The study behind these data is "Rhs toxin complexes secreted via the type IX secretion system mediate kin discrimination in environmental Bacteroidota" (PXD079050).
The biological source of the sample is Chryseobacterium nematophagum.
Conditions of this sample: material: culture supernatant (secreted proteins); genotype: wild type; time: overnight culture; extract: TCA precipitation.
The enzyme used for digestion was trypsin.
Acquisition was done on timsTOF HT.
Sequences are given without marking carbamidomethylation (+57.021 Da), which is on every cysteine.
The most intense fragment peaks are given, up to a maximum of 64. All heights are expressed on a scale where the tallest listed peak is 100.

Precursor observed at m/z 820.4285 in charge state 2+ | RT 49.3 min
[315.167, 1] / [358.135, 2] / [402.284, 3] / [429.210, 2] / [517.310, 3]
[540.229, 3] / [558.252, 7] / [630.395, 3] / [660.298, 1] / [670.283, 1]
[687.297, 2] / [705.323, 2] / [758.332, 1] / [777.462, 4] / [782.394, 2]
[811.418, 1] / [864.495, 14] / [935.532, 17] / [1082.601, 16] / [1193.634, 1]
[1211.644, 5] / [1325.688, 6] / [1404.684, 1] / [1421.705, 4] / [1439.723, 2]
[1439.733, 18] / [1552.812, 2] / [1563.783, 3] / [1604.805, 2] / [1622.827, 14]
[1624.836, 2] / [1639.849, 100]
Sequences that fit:
1. SLNNQ(+0.98)FASFIDKVR | 99%
PTMs: deamidation on Q5 | Monoisotopic mass: 1638.8366 Da | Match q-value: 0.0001 | Protein match: Keratin, type II cytoskeletal 1 (KRT1, P04264) | Location: 186-199 | Species: Homo sapiens
Fragment annotation:
precursor 1639.849
y(8) 935.532
y(9) 1082.601
y(7) 864.495
b(5) 558.252
y(11) 1325.688
y(10) 1211.644
y(6) 777.462
y(5) 630.395
y(4) 517.310
y(3) 402.284
y(13) 1552.812
b(4) 429.210
NNQ(+0.98) internal 358.135
b(6) 705.323
y(12) 1439.723
y(10)-H2O 1193.634
precursor-H2O^2 811.418
b(3) 315.167